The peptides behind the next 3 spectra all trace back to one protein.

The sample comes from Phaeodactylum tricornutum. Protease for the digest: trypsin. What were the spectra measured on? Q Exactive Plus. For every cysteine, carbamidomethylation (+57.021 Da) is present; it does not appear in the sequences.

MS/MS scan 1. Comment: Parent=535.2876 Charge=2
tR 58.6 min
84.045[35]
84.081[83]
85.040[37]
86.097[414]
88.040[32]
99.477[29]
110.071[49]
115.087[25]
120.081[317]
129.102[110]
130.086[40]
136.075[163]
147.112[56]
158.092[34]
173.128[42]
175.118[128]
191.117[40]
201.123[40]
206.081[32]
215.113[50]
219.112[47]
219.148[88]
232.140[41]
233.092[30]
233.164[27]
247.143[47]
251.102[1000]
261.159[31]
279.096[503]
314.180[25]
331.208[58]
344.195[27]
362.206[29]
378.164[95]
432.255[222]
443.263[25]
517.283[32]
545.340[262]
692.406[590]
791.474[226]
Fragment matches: 175.118 = y1 +R; 232.140 = y2 +G; 331.208 = y3 +V; 432.255 = y4 +T; 545.340 = y5 +L; 692.406 = y6 +F; 791.474 = y7 +V; 279.096 = b2 +DY; 378.164 = b3 +V; 158.092 = y1-NH3; 215.113 = y2-NH3; 314.180 = y3-NH3; 88.040 = a1; 251.102 = a2; 173.128 = internal TV-CO; 201.123 = internal TV; 219.148 = internal VF-CO; 233.164 = internal FL-CO; 247.143 = internal VF; 261.159 = internal FL; 344.195 = internal FLT-H2O; 362.206 = internal FLT; 86.097 = immonium L/I; 120.081 = immonium F; 136.075 = immonium Y
Best match: DYVFLTVGR (confidence 99%)

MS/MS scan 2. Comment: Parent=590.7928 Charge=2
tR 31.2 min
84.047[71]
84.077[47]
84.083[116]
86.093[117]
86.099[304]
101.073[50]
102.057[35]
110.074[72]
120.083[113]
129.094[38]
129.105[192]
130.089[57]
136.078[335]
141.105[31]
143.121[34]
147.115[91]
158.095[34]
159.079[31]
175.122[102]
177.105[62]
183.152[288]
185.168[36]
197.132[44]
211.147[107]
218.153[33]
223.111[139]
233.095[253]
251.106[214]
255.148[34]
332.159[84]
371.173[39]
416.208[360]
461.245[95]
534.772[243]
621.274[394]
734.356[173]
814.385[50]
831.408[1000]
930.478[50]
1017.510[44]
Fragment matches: 461.245 = y4; 621.274 = y5 +C; 734.356 = y6 +I; 831.408 = y7 +P; 416.208 = y7^2+; 930.478 = y8 +V; 1017.510 = y9 +S; 814.385 = y7-NH3; 332.159 = b3-H2O; 371.173 = internal PIC
Best match: YSVPICTQGR (confidence 99%)

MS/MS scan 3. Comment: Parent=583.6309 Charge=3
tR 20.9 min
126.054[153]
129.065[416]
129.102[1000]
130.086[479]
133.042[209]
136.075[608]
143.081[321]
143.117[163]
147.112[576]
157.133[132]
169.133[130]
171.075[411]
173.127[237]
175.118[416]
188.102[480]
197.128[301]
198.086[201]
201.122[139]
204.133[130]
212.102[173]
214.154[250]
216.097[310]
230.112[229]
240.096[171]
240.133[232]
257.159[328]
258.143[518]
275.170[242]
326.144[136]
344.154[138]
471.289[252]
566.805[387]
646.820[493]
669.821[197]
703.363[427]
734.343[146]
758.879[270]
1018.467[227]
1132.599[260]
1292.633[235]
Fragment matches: 147.112 = y1 +K; 275.170 = y2 +Q; 471.289 = y4 +PV; 1132.599 = y10; 566.805 = y10^2+; 1292.633 = y11 +C; 646.820 = y11^2+; 703.363 = y12^2+ +L; 216.097 = b2 +NT; 344.154 = b3 +Q; 129.102 = y1-H2O; 130.086 = y1-NH3; 257.159 = y2-H2O; 258.143 = y2-NH3; 758.879 = y13-NH3^2+; 198.086 = b2-H2O; 326.144 = b3-H2O; 188.102 = a2; 169.133 = internal PV-CO; 197.128 = internal PV; 212.102 = internal TQ-H2O; 230.112 = internal TQ; 133.042 = immonium C(cam); 136.075 = immonium Y
Best match: NTQLCGYSRPTPVQK (confidence 99%)

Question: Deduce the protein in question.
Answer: RNA helicase (PTTT1_LOCUS12444, A0A8J9X0P2).

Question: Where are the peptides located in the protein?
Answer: NTQLCGYSRPTPVQK (73-87), YSVPICTQGR (88-97), DYVFLTVGR (271-279).

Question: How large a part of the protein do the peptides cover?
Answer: 7% of the sequence (34 out of 489 residues).